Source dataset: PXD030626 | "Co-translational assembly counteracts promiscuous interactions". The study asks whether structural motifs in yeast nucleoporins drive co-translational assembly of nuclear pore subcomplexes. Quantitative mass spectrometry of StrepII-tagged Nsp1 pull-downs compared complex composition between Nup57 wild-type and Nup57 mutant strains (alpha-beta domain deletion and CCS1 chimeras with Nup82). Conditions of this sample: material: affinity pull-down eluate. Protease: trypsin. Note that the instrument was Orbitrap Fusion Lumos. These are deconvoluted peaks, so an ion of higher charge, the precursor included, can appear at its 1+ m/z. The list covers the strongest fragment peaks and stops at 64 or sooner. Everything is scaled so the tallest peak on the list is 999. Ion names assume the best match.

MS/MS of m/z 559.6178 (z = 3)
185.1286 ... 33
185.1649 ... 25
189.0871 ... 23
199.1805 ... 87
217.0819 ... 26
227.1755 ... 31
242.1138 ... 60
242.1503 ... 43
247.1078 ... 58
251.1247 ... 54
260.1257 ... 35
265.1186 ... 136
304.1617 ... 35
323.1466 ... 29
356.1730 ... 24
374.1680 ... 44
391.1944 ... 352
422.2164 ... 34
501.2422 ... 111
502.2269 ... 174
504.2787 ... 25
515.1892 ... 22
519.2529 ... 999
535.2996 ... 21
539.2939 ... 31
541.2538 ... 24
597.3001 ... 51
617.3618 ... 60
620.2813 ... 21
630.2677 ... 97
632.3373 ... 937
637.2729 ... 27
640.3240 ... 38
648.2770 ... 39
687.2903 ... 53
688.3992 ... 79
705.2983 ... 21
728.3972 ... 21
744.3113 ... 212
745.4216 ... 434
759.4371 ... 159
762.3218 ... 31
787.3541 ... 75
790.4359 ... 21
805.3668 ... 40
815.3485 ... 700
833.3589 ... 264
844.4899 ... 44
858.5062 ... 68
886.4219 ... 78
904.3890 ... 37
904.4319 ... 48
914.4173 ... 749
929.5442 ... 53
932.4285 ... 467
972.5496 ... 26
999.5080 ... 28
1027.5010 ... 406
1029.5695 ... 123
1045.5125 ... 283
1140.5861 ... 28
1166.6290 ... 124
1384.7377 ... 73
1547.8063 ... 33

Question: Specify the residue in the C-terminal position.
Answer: The residue is arginine (R).

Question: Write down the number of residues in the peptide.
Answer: It contains 15 residues.

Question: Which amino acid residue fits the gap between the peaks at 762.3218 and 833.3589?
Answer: Spacing 71.0371 -> alanine (A), residue mass 71.0371.

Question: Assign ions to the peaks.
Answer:
  304.1617 y2 +ER
  391.1944 y3 +S
  519.2529 y4 +Q
  632.3373 y5 +I
  745.4216 y6 +L
  844.4899 y7 +V
  972.5496 y9 +GA
  1029.5695 y10 +G
  1166.6290 y11 +H
  1384.7377 y13 +AF
  1547.8063 y14 +Y
  648.2770 b5
  705.2983 b6 +G
  762.3218 b7 +G
  833.3589 b8 +A
  932.4285 b9 +V
  1045.5125 b10 +L
  374.1680 y3-17
  501.2422 y4-18
  502.2269 y4-17
  251.1247 y4-18^2
  728.3972 y6-17
  630.2677 b5-18
  687.2903 b6-18
  744.3113 b7-18
  815.3485 b8-18
  914.4173 b9-18
  1027.5010 b10-18
  1140.5861 b11-18
  265.1186 a2
  620.2813 a5
  805.3668 a8
  904.4319 a9
  189.0871 internal-SE-28
  199.1805 internal-LI-28
  217.0819 internal-SE
  227.1755 internal-LI
  242.1503 internal-IQ
  323.1466 internal-HGGA
  356.1730 internal-AFH

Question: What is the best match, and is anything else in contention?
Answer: EYAFHGGAVLIQSER - secure, 99%

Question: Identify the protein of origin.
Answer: UPF0303 protein YBR137W (YBR137W, P38276), residues 124 to 138.

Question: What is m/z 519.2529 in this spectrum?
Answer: mz=519.2529; ion=y4; description=the last 4 residues (QSER), charge 1+